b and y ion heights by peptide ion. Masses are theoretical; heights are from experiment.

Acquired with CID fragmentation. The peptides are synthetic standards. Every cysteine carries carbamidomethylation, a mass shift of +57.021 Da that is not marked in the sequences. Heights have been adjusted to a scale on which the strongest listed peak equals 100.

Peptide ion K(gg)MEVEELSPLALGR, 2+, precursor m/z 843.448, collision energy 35
{345.224, 14} y3,
{357.219, 5} y7^2,
{374.186, 17} b2,
{413.761, 2} y8^2,
{416.262, 14} y4,
{478.282, 2} y9^2,
{487.237, 4} b7^2,
{503.228, 21} b3,
{529.346, 5} y5,
{530.753, 2} b8^2,
{542.803, 3} y10^2,
{579.279, 4} b9^2,
{592.338, 10} y11^2,
{602.297, 31} b4,
{626.398, 99} y6,
{635.821, 6} b10^2,
{656.859, 11} y12^2,
{671.340, 7} b11^2,
{713.430, 100} y7,
{722.379, 10} y13^2,
{731.339, 31} b5,
{756.392, 4} b13^2,
{826.515, 61} y8,
{860.382, 14} b6,
{955.557, 46} y9,
{973.466, 60} b7,
{1060.498, 57} b8,
{1084.600, 70} y10,
{1157.551, 4} b9,
{1183.668, 43} y11,
{1270.635, 10} b10,
{1312.711, 44} y12,
{1341.672, 15} b11,
{1443.751, 5} y13,
{1454.756, 14} b12,
{1511.777, 4} b13

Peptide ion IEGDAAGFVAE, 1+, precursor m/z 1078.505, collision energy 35
{415.182, 3} b4,
{465.234, 2} y4,
{486.219, 2} b5,
{522.256, 2} y5,
{557.257, 7} b6,
{593.293, 5} y6,
{614.278, 6} b7,
{664.330, 6} y7,
{761.346, 34} b8,
{836.378, 9} y9,
{860.415, 100} b9,
{931.452, 60} b10,
{965.421, 2} y10

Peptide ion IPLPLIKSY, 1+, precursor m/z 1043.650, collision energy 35
{324.228, 26} b3,
{397.208, 13} y3,
{421.281, 24} b4,
{510.292, 9} y4,
{534.365, 70} b5,
{623.376, 2} y5,
{647.449, 85} b6,
{720.429, 100} y6,
{775.544, 93} b7,
{833.513, 12} y7,
{862.576, 56} b8,
{930.566, 13} y8

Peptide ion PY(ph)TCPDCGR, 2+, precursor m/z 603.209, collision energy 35
{175.119, 1} y1,
{232.140, 3} y2,
{341.090, 40} b2,
{392.171, 100} y3,
{442.137, 15} b3,
{507.198, 5} y4,
{554.683, 10} y8^2,
{764.281, 23} y6,
{814.248, 49} b6,
{865.329, 66} y7,
{974.278, 2} b7,
{1031.300, 1} b8,
{1108.359, 11} y8

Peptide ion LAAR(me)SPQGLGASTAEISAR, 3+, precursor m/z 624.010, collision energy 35
{246.156, 12} y2,
{256.166, 2} b3,
{288.161, 1} y5^2,
{333.188, 13} y3,
{369.716, 5} b7^2,
{374.203, 2} y7^2,
{398.227, 12} b8^2,
{417.719, 4} y8^2,
{426.282, 5} b4,
{446.272, 25} y4,
{453.238, 4} y9^2,
{454.769, 39} b9^2,
{481.749, 13} y10^2,
{483.280, 30} b10^2,
{513.314, 2} b5,
{518.799, 100} b11^2,
{538.291, 5} y11^2,
{562.315, 86} b12^2,
{566.801, 13} y12^2,
{575.315, 34} y5,
{610.367, 3} b6,
{630.831, 3} y13^2,
{646.352, 66} y6,
{648.357, 30} b14^2,
{679.357, 3} y14^2,
{712.878, 24} b15^2,
{722.873, 3} y15^2,
{738.426, 6} b7,
{747.400, 65} y7,
{769.420, 24} b16^2,
{795.447, 6} b8,
{807.932, 2} y16^2,
{812.936, 36} b17^2,
{834.432, 56} y8,
{843.450, 10} y17^2,
{848.455, 15} b18^2,
{878.969, 3} y18^2,
{905.469, 8} y9,
{908.531, 10} b9,
{962.490, 22} y10,
{965.553, 4} b10,
{1036.590, 4} b11,
{1123.622, 1} b12,
{1132.596, 1} y12

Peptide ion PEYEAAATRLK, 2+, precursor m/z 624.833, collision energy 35
{227.103, 36} b2,
{260.197, 6} y2,
{330.214, 2} y6^2,
{365.732, 6} y7^2,
{390.166, 31} b3,
{416.298, 12} y3,
{430.253, 1} y8^2,
{495.238, 38} b9^2,
{511.785, 71} y9^2,
{517.346, 39} y4,
{519.209, 32} b4,
{551.780, 18} b10^2,
{576.306, 28} y10^2,
{588.383, 74} y5,
{590.246, 27} b5,
{659.420, 89} y6,
{661.283, 19} b6,
{730.457, 100} y7,
{732.320, 14} b7,
{833.368, 3} b8,
{859.500, 56} y8,
{989.469, 19} b9,
{1022.563, 81} y9,
{1102.553, 22} b10,
{1151.605, 9} y10